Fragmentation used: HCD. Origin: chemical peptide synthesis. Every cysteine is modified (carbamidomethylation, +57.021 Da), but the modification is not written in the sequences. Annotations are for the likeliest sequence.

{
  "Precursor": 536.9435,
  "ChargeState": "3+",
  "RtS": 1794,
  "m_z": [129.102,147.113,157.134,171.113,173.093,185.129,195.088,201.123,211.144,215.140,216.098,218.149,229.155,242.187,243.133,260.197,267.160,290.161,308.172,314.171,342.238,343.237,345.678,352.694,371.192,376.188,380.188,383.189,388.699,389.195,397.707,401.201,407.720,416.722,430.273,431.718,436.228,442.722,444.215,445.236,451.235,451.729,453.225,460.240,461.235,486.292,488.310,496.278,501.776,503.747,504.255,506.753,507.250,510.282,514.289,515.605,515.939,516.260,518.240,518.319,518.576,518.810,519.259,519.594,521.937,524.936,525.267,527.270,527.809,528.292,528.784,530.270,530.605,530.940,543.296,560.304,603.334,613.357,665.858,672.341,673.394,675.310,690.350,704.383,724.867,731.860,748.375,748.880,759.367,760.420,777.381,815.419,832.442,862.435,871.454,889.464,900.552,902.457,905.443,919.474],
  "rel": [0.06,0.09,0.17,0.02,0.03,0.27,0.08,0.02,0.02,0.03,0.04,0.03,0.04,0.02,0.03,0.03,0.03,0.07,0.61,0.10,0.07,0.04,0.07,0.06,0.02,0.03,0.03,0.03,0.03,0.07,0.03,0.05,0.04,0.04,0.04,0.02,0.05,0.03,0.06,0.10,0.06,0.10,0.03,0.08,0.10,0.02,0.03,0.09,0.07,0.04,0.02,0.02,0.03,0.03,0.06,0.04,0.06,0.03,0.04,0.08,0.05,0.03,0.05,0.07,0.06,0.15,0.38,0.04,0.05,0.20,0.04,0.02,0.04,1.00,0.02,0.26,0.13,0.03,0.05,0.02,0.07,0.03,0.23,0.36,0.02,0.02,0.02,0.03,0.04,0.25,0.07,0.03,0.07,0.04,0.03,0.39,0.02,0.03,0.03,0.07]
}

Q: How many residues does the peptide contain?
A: It contains 14 residues.

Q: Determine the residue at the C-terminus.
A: Residue: lysine (K).

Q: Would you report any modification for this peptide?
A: No, none to report.

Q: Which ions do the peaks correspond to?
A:
- 147.113: y1 +K
- 260.197: y2 +I
- 488.310: y4 +DL
- 603.334: y5 +D
- 704.383: y6 +T
- 352.694: y6 2+
- 832.442: y7 +Q
- 416.722: y7 2+
- 919.474: y8 +S
- 460.240: y8 2+
- 242.187: b2 +KL
- 343.237: b3 +T
- 690.350: b6 +SME
- 345.678: b6 2+
- 777.381: b7 +S
- 389.195: b7 2+
- 905.443: b8 +Q
- 453.225: b8 2+
- 503.747: b9 2+ +T
- 675.310: b12 2+ +DDL
- 731.860: b13 2+ +I
- 129.102: y1-H2O
- 815.419: y7-NH3
- 407.720: y7-H2O 2+
- 451.235: y8-H2O 2+
- 451.729: y8-NH3 2+
- 543.296: b5-H2O
- 672.341: b6-H2O
- 759.367: b7-H2O
- 380.188: b7-H2O 2+
- 444.215: b8-H2O 2+
- 530.940: precursor-H2O 3+

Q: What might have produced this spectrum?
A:
* KLTSMESQTDDLIK (secure)

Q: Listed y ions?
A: y1, y2, y4, y5, y6, y7 and y8.

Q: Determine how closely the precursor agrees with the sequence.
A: Since the calculated m/z is 536.9432, the error works out to +0.6 ppm.

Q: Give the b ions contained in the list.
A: b2, b3, b6, b7, b8, b9, b12 and b13.